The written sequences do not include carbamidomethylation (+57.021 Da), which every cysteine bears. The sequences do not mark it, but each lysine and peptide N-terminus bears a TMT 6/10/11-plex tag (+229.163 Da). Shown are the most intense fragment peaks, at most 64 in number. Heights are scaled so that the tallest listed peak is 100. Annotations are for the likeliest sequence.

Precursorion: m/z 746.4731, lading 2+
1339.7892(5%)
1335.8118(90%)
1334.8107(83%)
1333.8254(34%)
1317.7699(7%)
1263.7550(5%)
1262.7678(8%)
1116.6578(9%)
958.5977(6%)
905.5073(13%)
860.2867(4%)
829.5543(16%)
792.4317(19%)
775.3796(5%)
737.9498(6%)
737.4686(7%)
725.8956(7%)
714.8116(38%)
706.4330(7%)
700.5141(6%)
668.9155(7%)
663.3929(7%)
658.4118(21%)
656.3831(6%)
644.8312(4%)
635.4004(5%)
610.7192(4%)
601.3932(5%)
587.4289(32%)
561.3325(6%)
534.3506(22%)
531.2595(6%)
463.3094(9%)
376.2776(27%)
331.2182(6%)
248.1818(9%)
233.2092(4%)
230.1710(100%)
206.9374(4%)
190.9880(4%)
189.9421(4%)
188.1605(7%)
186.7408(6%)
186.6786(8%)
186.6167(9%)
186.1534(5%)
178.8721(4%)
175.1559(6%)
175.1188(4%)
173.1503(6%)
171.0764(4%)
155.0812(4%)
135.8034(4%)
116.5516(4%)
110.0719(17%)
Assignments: 376.2776 = y1 +K, 463.3094 = y2 +S, 534.3506 = y3 +A, 663.3929 = y4 +E, 792.4317 = y5 +E, 905.5073 = y6 +I, 587.4289 = b1 +K, 700.5141 = b2 +I, 829.5543 = b3 +E, 958.5977 = b4 +E, 1116.6578 = b6 +AS, 737.4686 = precursor-H2O^2, 737.9498 = precursor-NH3^2, 230.1710 = cleaved tag
Likeliest peptide: KIEEASK [secure, 99%]
Calculated mass: 1490.9277 Da; Mass error: +2.7 ppm; Explained intensity: 37%; Cleavages seen: 6 of 6; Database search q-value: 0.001; Observed mass: 1490.932 Da

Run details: Organism of origin: Homo sapiens. Recorded for this sample: run type: fraction series; material: synovial tissue; mixed groups: rheumatoid arthritis pools and osteoarthritis pools; extract: high pH reversed-phase peptide fraction. Protein digestion was performed with trypsin. Precursors were fragmented using HCD; instrument: Q Exactive.